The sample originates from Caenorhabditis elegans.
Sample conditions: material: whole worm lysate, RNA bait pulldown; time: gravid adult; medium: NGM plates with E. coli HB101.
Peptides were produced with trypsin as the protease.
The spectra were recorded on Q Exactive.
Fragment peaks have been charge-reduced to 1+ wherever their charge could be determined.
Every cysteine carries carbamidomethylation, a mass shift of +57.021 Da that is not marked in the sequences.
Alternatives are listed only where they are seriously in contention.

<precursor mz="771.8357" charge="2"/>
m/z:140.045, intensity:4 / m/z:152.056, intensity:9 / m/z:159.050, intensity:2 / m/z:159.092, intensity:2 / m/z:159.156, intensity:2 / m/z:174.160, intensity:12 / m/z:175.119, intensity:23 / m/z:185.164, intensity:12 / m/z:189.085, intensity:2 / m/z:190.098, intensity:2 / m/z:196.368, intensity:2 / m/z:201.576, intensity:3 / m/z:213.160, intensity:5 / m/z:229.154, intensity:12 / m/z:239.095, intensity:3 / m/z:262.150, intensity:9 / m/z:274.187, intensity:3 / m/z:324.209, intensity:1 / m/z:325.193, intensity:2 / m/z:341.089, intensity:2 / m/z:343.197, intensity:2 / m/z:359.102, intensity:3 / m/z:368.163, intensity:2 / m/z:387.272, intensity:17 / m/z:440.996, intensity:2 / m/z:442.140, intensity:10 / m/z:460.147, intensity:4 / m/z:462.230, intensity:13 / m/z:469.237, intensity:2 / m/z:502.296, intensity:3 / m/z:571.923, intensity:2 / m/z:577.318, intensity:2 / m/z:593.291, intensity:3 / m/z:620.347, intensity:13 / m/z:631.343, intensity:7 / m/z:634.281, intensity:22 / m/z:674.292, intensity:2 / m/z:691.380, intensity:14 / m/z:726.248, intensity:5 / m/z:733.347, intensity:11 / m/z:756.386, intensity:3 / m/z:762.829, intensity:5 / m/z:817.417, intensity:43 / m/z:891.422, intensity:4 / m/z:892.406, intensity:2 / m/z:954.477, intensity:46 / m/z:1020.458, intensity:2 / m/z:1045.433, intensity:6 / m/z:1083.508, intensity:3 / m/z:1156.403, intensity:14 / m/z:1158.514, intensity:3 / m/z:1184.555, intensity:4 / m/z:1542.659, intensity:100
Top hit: CSQ(-nh3)TEHWEDLVR
Assignment confidence: 75%
Fragment assignments:
mz,ion
159.092,imm(W)
175.119,y1
185.164,LV-28 internal
213.160,LV internal
274.187,y2
341.089,b3-18
359.102,b3
387.272,y3
442.140,b4-18
460.147,b4
469.237,y7-17^2+
502.296,y4
631.343,y5
726.248,b6
762.829,precursor-18^2+
817.417,y6
954.477,y7
1083.508,y8
1156.403,b9
1184.555,y9
1542.659,precursor